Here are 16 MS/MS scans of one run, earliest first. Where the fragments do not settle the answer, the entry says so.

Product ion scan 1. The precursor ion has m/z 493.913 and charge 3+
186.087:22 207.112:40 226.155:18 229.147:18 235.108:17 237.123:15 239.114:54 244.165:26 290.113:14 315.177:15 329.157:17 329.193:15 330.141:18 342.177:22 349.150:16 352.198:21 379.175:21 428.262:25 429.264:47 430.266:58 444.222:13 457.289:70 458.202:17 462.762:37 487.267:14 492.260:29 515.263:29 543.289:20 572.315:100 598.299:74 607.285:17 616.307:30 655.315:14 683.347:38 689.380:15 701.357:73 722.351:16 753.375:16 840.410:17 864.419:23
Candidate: HTIYTYEN(deam)GRPK
Probability correct: 99%
PTMs: deamidation on N8 | Cleavages seen: 8 of 11 | Taxon: Chlorobaculum tepidum | Measured neutral mass: 1478.717 Da | Order not shown by the fragments: H1-T2, G9-R10, P11-K12
Peak identities: 226.155 y2-H2O | 229.147 y4^2 | 239.114 b2 | 244.165 y2 | 329.157 N(deam)GR internal | 342.177 y6-H2O^2 | 352.198 b3 | 457.289 y4 | 458.202 EN(deam)GR internal | 487.267 a4 | 515.263 b4 | 572.315 y5 | 598.299 b5-H2O | 616.307 b5 | 683.347 y6-H2O | 701.357 y6 | 864.419 y7

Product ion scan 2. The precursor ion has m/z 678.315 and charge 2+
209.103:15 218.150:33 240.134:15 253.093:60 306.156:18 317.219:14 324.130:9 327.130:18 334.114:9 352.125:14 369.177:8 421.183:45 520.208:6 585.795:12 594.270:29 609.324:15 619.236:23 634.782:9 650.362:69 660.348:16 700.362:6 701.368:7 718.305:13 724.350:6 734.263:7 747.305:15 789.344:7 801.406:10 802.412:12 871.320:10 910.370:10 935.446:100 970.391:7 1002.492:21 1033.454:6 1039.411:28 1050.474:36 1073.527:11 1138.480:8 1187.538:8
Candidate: PAHDPNDYEVAK
Probability correct: 99%
PTMs: none | Cleavages seen: 8 of 11 | Taxon: Chlorobaculum tepidum | Measured neutral mass: 1354.615 Da | Peptide ends: one end was not made by the enzyme | Order not shown by the fragments: P1-A2, P5-N6, A11-K12
Peak identities: 209.103 AH internal | 218.150 y2 | 253.093 HD internal | 306.156 b3 | 317.219 y3 | 324.130 AHD internal | 327.130 DPN internal | 421.183 b4 | 520.208 b9^2 | 594.270 y10^2 | 609.324 y5 | 619.236 PNDYE internal | 718.305 PNDYEV internal | 724.350 y6 | 747.305 b7 | 910.370 b8 | 935.446 y8 | 1033.454 y9-NH3 | 1039.411 b9 | 1050.474 y9 | 1138.480 b10 | 1187.538 y10

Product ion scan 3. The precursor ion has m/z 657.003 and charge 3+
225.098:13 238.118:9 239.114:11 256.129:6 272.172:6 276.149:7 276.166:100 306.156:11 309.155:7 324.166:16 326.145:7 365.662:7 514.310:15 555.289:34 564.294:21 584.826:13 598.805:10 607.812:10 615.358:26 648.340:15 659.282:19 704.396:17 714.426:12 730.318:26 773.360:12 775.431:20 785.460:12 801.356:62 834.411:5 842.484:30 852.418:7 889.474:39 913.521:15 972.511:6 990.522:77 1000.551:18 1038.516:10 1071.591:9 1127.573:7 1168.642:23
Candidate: M(ox)S(-h2o)SLGQGAAPASAGAVTGGKPR
Probability correct: 40%
Close rivals: M(ox)SS(-h2o)LGQGAAPASAGAVTGGKPR (40%)
Taxon: Chlorobaculum tepidum | Measured neutral mass: 1967.987 Da
Peak identities (first sequence): 238.118 PAS-H2O internal | 256.129 PAS internal | 272.172 y2 | 514.310 y5 | 584.826 y13^2 | 615.358 y6 | 659.282 b7 | 714.426 y7 | 730.318 b8 | 773.360 a9 | 785.460 y8 | 801.356 b9 | 834.411 b10-CH4SO | 842.484 y9 | 913.521 y10 | 1000.551 y11 | 1071.591 y12 | 1168.642 y13

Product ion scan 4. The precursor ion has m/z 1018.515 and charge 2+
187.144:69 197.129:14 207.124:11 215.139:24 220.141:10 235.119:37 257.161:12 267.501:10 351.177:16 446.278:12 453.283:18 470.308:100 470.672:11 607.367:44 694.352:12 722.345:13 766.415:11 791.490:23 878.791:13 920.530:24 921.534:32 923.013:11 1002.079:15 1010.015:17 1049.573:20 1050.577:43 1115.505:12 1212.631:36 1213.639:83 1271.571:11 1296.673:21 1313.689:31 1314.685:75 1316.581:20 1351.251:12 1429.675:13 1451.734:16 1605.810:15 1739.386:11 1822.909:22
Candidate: TIESGPHTYEEALHPVVR as its M+1 isotope
Probability correct: 90%
PTMs: none | Cleavages seen: 8 of 17 | Taxon: Chlorobaculum tepidum | Measured neutral mass: 2035.015 Da (M+1 peak) | Order not shown by the fragments: T1-I2, E3-H7, A12-L13, P15-R18
Peak identities: 187.144 a2 | 197.129 b2-H2O | 207.124 PH-CO internal | 215.139 b2 | 235.119 PH internal | 257.161 y2-NH3 | 453.283 y4-NH3 | 470.308 y4 | 607.367 y5 | 694.352 a7 | 722.345 b7 | 791.490 y7 | 920.530 y8 | 921.534 y8+i | 1049.573 y9 | 1050.577 y9+i | 1115.505 b10 | 1212.631 y10 | 1213.639 y10+i | 1313.689 y11 | 1314.685 y11+i

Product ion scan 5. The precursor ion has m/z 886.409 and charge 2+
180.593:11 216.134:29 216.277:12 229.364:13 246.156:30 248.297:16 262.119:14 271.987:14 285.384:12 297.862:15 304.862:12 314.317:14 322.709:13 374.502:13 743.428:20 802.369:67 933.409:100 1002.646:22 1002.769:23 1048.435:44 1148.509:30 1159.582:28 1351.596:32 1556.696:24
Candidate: SKGFGFVDMPNESEAR as its M+1 isotope
Probability correct: 90%
PTMs: none | Cleavages seen: 6 of 15 | Taxon: Chlorobaculum tepidum | Measured neutral mass: 1770.803 Da (M+1 peak) | Order not shown by the fragments: S1-K2, G3-F4, G5-V7, P10-E14, A15-R16
Peak identities: 216.134 b2 | 246.156 y2 | 262.119 GFG internal | 802.369 y7 | 933.409 y8 | 1048.435 y9 | 1351.596 y12

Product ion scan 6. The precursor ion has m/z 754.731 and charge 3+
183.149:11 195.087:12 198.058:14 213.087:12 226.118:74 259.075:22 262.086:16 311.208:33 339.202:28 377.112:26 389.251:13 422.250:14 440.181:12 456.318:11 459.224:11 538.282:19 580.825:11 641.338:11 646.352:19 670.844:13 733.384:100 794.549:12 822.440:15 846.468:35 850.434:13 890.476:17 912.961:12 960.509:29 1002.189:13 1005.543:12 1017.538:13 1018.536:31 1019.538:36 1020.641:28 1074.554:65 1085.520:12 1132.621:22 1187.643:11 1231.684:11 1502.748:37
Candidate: PGAIVGHKGEEINNLSQELTR
Probability correct: 99%
PTMs: none | Cleavages seen: 11 of 20 | Taxon: Chlorobaculum tepidum | Measured neutral mass: 2261.171 Da | Order not shown by the fragments: P1-A3, G6-K8, G9-E11, Q17-E18, L19-R21
Peak identities: 195.087 GH internal | 226.118 b3 | 311.208 a4 | 339.202 b4 | 389.251 y3 | 422.250 VGHK internal | 538.282 b11^2 | 646.352 y5 | 733.384 y6 | 846.468 y7 | 912.961 y16^2 | 960.509 y8 | 1074.554 y9 | 1187.643 y10 | 1502.748 y13

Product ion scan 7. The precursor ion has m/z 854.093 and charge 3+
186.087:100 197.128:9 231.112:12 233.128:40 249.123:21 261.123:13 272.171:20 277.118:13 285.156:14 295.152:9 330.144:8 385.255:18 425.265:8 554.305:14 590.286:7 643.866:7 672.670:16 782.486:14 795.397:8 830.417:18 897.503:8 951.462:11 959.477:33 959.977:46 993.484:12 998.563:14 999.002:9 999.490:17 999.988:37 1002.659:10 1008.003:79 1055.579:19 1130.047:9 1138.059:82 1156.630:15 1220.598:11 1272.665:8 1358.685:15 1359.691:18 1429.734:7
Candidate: GQVPYPPVTREDNLYFEEIHR as its M+1 isotope
Probability correct: 90%
PTMs: none | Cleavages seen: 9 of 20 | Taxon: Chlorobaculum tepidum | Measured neutral mass: 2559.257 Da (M+1 peak) | Order not shown by the fragments: G1-Q2, P4-Y5, P7-D12, N13-L14, F16-E17, I19-R21
Peak identities: 186.087 b2 | 197.128 VP internal | 233.128 PY-CO internal | 249.123 FE-CO internal | 261.123 PY internal | 277.118 FE internal | 285.156 b3 | 295.152 y2-NH3 | 425.265 y3 | 554.305 y4 | 830.417 y6 | 959.477 y15^2 | 959.977 y15^2+i | 993.484 y7 | 999.002 y16-H2O^2 | 999.490 y16-NH3^2 | 999.988 y16-NH3^2+i | 1008.003 y16^2 | 1138.059 y18^2 | 1220.598 y9

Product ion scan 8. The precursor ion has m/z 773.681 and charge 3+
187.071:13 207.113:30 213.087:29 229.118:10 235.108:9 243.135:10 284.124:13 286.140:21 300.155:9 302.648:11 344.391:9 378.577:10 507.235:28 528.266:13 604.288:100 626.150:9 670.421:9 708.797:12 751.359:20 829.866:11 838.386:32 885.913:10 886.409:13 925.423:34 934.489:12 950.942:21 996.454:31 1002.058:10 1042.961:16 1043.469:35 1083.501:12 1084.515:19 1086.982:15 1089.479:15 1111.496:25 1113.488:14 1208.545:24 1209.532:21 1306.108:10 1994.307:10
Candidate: FSGEQLIQGEPDASSFPSGGMR with a sodium ion in place of a proton (+21.982 Da); the site is not settled
Probability correct: 90%
Taxon: Chlorobaculum tepidum | Measured neutral mass: 2318.021 Da
Peak identities: 187.071 GE internal | 207.113 a2 | 213.087 PD internal | 235.108 b2 | 284.124 PDA internal | 302.648 y6^2 | 507.235 y5 | 604.288 y6 | 708.797 y14^2 | 751.359 y7 | 838.386 y8 | 885.913 y17^2 | 886.409 y17^2+i | 925.423 y9 | 996.454 y10 | 1042.961 y20^2 | 1043.469 y20^2+i | 1111.496 b10 | 1208.545 b11

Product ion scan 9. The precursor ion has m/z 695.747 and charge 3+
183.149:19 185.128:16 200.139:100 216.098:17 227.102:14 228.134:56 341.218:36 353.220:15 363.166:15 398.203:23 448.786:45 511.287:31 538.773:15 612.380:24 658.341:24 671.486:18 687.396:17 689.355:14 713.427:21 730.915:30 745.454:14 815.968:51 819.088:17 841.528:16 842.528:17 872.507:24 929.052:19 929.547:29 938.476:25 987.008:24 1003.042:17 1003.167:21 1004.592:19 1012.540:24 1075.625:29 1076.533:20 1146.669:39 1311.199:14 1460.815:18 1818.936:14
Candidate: NILLGISGGIAAYKTPQLVR as its M+1 isotope
Probability correct: 99%
PTMs: none | Cleavages seen: 11 of 19 | Taxon: Chlorobaculum tepidum | Measured neutral mass: 2084.219 Da (M+1 peak) | Order not shown by the fragments: N1-I2, G5-I6, G8-I10, P16-R20
Peak identities: 185.128 IA internal | 200.139 a2 | 228.134 b2 | 341.218 b3 | 612.380 y5 | 687.396 y13^2 | 713.427 y6 | 730.915 y14^2 | 815.968 y16^2 | 841.528 y7 | 842.528 y7+i | 872.507 y17^2 | 929.052 y18^2 | 929.547 y18^2+i | 1004.592 y8 | 1075.625 y9 | 1146.669 y10 | 1460.815 y14

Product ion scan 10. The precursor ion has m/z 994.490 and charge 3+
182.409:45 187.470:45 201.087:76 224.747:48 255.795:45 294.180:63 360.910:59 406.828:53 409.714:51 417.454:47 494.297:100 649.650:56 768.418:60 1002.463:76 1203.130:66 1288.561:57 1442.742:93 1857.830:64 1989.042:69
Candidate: AEIDM(ox)STVEPEGERLSAEGTVGVISLFK as its M+1 isotope
Probability correct: 60%
Measured neutral mass: 2980.448 Da (M+1 peak)
Peak identities: 201.087 b2 | 294.180 y2 | 494.297 y4 | 1203.130 y23^2

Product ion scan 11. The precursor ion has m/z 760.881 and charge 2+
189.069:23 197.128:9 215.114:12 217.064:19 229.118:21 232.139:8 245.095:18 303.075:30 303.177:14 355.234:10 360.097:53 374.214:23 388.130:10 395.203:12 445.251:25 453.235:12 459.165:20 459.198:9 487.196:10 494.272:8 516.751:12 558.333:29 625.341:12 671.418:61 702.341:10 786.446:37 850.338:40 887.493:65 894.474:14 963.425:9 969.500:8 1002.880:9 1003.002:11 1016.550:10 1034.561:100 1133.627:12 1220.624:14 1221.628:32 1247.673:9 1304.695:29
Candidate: M(ox)S(-h2o)GGGVFTDILAAAGR
Probability correct: 90%
PTMs: oxidation on M1 and dehydration on S2 | Cleavages seen: 12 of 15 | Taxon: Chlorobaculum tepidum | Measured neutral mass: 1519.747 Da | Order not shown by the fragments: M1-S2, G15-R16
Peak identities: 189.069 a2 | 215.114 y2-NH3 | 217.064 b2 | 229.118 DI internal | 232.139 y2 | 303.177 y3 | 374.214 y4 | 388.130 b5 | 445.251 y5 | 459.198 a6 | 487.196 b6 | 558.333 y6 | 671.418 y7 | 786.446 y8 | 850.338 b9 | 887.493 y9 | 963.425 b10 | 1016.550 y10-H2O | 1034.561 y10 | 1133.627 y11 | 1247.673 y13 | 1304.695 y14

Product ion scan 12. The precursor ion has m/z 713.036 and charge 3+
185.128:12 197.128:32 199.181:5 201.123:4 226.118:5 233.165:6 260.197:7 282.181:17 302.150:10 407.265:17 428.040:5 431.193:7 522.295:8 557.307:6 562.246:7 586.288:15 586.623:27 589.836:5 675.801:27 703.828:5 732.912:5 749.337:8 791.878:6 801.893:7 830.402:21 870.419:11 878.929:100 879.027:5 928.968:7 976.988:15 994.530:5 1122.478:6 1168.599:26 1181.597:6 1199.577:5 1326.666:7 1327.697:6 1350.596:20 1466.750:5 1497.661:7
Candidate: ALPVPGFEGTPGATNAIDFLK + a sodium ion in place of a proton (+21.982 Da) (site open)
Probability correct: 40%
Measured neutral mass: 2136.086 Da
Peak identities: 185.128 b2 | 197.128 PV internal | 226.118 PGA internal | 260.197 y2 | 282.181 b3 | 302.150 PGF internal | 407.265 y3 | 431.193 PGFE internal | 801.893 y15^2 | 830.402 y16^2 | 870.419 y17-NH3^2 | 878.929 y17^2 | 976.988 y19^2 | 1168.599 y11 | 1326.666 y13

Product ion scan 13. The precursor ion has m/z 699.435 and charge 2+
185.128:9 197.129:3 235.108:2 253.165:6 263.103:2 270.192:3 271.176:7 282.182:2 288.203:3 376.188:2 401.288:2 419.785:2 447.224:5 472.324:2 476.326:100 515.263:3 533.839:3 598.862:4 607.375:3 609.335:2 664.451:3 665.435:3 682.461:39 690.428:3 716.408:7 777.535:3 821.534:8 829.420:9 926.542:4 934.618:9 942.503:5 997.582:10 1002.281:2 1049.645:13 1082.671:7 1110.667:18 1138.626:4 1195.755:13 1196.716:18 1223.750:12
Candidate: AIFDLRPLAIIR
Probability correct: 99%
PTMs: none | Cleavages seen: 9 of 11 | Taxon: Chlorobaculum tepidum | Measured neutral mass: 1396.855 Da | Peptide ends: one end was not made by the enzyme | Order not shown by the fragments: A1-I2, P7-L8
Peak identities: 185.128 b2 | 235.108 FD-CO internal | 263.103 FD internal | 270.192 y2-H2O | 271.176 y2-NH3 | 282.182 PLA internal | 288.203 y2 | 376.188 IFD internal | 401.288 y3 | 419.785 y7^2 | 447.224 b4 | 472.324 y4 | 476.326 y8^2 | 533.839 y9^2 | 598.862 y10-NH3^2 | 607.375 y10^2 | 665.435 y6-NH3 | 682.461 y6 | 690.428 p-H2O^2 | 716.408 b6 | 821.534 y7-NH3 | 926.542 b8 | 934.618 y8-NH3 | 997.582 b9 | 1049.645 y9-NH3 | 1082.671 a10 | 1110.667 b10 | 1195.755 a11 | 1196.716 y10-NH3 | 1223.750 b11

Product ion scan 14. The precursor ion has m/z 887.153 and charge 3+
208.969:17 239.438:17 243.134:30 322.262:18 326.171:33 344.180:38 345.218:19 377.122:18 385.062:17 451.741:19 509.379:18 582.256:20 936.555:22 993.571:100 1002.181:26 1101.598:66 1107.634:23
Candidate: LETIPADRGGISEAAAIGGLLTTLYR as its M+1 isotope
Probability correct: 60%
Measured neutral mass: 2658.437 Da (M+1 peak)
Peak identities: 243.134 b2 | 326.171 b3-H2O | 344.180 b3 | 936.555 y8 | 993.571 y9 | 1101.598 y22^2

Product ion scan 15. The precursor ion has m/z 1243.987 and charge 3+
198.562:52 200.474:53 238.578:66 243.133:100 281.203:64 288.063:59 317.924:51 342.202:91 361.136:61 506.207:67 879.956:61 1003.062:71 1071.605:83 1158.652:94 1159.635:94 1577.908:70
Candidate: ELVIHDPEILEHISAEEINQLFSPETIQDKLK as its M+2 isotope
Probability correct: 55%
Measured neutral mass: 3728.939 Da (M+2 peak)
Peak identities: 243.133 b2 | 342.202 b3 | 1071.605 y9 | 1159.635 b10

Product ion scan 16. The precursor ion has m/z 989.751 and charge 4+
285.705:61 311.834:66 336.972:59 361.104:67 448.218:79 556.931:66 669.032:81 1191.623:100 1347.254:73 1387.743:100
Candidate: SFNVVIADGMVM(ox)AQSIASGAQPFVMPVPTAVSAPQQHR as its M+1 isotope
Probability correct: 20%
Close rivals: SFNVVIADGMVMAQSIASGAQPFVM(ox)PVPTAVSAPQQHR as its M+1 isotope (20%); SFNVVIADGM(ox)VMAQSIASGAQPFVMPVPTAVSAPQQHR as its M+1 isotope (20%)
Measured neutral mass: 3954.975 Da (M+1 peak)
Peak identities (first sequence): 448.218 b4 | 1191.623 y11 | 1387.743 y13

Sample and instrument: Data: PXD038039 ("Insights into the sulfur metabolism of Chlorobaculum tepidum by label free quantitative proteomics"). The sample was sourced from Chlorobaculum tepidum TLS. Conditions of this sample: material: whole cell lysate; time: 40 hours post incubation. Cleaved with trypsin. Ions fragmented via HCD.